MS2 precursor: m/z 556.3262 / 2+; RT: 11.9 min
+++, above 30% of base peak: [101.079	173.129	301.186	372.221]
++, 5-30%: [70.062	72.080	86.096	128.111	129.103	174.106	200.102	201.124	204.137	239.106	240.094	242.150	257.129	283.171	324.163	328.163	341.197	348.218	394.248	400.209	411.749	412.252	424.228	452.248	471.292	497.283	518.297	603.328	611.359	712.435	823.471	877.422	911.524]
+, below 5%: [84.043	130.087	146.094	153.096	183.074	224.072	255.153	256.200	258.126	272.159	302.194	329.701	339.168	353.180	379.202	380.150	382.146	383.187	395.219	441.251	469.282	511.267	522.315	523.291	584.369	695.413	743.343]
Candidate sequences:
* SIAQQIVAPGK, probability 0.99
PTMs: none
Molecular formula: C49H86N14O15
Precursor error: -1.7 ppm
Backbone bonds with an ion: 8 of 10
Source protein: Fructose-bisphosphate aldolase (LOC550785, A0A7M7R9E8)
Species: Apis mellifera
Assignments:
a2 173.129
y3 301.186
y4 372.221
AQQ internal 328.163
y7 712.435
y2 204.137
y5 471.292
b2 201.124
y9 911.524
immonium L/I 86.096
immonium P 70.062
QQ internal 257.129
y1-H2O 129.103
QIVA internal 412.252
AQ internal 200.102
b4 400.209
y3-H2O 283.171
QI internal 242.150
y8-NH3 823.471
immonium V 72.080
y6 584.369
b3 272.159
immonium Q-NH3 84.043
y7-NH3 695.413
y3+i 302.194
QQIV internal 469.282
y1-NH3 130.087
b4-NH3 383.187

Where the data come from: Species of origin: Apis mellifera. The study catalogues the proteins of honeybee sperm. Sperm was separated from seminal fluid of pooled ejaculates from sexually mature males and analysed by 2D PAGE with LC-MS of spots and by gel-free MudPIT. Experimental condition: material: sperm; time: adult male, 2-3 weeks after emergence; method: MudPIT, strong cation exchange then C18, Agilent QTOF. Protease used: trypsin.